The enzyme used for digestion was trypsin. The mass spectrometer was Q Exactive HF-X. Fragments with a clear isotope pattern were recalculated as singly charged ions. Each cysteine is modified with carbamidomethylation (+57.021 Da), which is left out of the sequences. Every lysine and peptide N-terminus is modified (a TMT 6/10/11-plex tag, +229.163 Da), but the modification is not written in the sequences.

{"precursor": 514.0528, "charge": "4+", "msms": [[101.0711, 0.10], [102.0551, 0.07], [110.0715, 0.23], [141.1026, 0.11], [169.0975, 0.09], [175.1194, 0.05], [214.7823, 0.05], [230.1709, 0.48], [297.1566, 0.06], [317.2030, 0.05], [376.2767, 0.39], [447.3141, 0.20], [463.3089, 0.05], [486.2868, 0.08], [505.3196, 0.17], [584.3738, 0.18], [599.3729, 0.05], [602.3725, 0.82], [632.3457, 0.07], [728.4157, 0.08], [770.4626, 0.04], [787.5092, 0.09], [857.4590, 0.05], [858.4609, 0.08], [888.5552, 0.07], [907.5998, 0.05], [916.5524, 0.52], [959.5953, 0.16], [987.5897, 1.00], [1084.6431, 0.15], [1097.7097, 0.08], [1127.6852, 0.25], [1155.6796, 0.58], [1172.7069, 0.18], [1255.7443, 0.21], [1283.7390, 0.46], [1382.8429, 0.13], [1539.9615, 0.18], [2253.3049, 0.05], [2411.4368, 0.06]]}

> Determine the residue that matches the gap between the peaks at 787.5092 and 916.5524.
Observed difference: 129.0432. Matching residue: glutamate (E). Residue mass: 129.0426.

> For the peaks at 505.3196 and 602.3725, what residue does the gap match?
Subtraction gives 97.0529, which matches the residue mass of proline (P) (97.0528).

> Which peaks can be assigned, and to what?
y1 +K = 376.2767, y2 +E = 505.3196, y3 +P = 602.3725, y5 +PA = 770.4626, b3 +EAK = 787.5092, b4 +E = 916.5524, b5 +A = 987.5897, b6 +P = 1084.6431, b7 +A = 1155.6796, b8 +Q = 1283.7390, a4 = 888.5552, a5 = 959.5953, a7 = 1127.6852, a8 = 1255.7443, int(AP-CO) = 141.1026, int(AP) = 169.0975, int(PAQ) = 297.1566, imm(Q) = 101.0711, imm(E) = 102.0551, intact tag = 230.1709

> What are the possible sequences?
* EAKEAPAQPAPEK (almost certain, 99%)

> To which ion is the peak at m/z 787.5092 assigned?
m/z 787.5092, ion b3, the first 3 residues (EAK), charge 1+.